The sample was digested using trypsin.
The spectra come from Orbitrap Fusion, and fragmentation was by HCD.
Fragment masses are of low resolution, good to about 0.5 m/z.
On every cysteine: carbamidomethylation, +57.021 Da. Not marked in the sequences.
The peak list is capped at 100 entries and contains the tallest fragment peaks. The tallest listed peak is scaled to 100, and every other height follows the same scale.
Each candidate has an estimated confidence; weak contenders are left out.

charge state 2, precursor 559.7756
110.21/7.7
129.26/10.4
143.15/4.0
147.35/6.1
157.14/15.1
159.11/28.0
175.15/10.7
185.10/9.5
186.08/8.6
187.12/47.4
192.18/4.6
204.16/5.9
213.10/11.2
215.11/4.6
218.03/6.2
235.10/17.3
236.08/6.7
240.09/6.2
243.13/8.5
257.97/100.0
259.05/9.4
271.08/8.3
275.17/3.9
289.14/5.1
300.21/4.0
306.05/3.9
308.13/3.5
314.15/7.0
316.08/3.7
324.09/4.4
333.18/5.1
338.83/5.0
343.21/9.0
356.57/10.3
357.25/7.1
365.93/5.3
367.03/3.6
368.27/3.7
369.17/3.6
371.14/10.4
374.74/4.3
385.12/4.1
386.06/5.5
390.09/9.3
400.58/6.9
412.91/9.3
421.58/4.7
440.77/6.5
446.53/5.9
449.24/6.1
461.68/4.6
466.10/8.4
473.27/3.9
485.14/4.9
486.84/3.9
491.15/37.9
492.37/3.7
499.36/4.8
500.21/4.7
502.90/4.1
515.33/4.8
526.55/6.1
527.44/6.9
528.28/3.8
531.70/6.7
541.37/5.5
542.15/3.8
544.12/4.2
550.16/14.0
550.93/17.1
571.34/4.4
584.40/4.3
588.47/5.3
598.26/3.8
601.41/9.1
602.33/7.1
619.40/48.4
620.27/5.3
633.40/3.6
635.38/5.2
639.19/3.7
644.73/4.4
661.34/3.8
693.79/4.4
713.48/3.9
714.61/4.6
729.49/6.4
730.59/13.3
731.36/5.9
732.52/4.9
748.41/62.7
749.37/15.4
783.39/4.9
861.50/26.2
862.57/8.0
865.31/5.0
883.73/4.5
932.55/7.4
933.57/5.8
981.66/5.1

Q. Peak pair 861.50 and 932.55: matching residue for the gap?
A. The spacing comes out at 71.05. That corresponds to alanine (A), residue mass 71.04.

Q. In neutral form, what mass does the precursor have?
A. 1117.537 Da. Working: subtract the proton mass 1.00728 from the m/z, then multiply by 2.

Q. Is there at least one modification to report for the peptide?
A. No, nothing to report.

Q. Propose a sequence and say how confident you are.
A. {"DAAIEQTTNR": 0.99}

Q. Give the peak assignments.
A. {"157.14": "y1-H2O", "159.11": "a2", "175.15": "y1", "187.12": "b2", "240.09": "b3-H2O", "257.97": "b3", "271.08": "y2-H2O", "289.14": "y2", "343.21": "a4", "371.14": "b4", "390.09": "y3", "473.27": "y4-H2O", "491.15": "y4", "550.93": "parent-H2O++", "601.41": "y5-H2O", "619.40": "y5", "620.27": "y5 iso1", "729.49": "b7", "748.41": "y6", "749.37": "y6 iso1", "861.50": "y7", "862.57": "y7 iso1", "932.55": "y8"}

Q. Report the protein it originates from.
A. Chromosome partitioning protein ParA (KEC54_03885, A0AAX3WK28), residues 402 to 411; number of other genes with the same peptide: 2.

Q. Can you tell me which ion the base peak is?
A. m/z: 257.97 | Ion: b3 | Description: the first 3 residues (DAA), charge 1+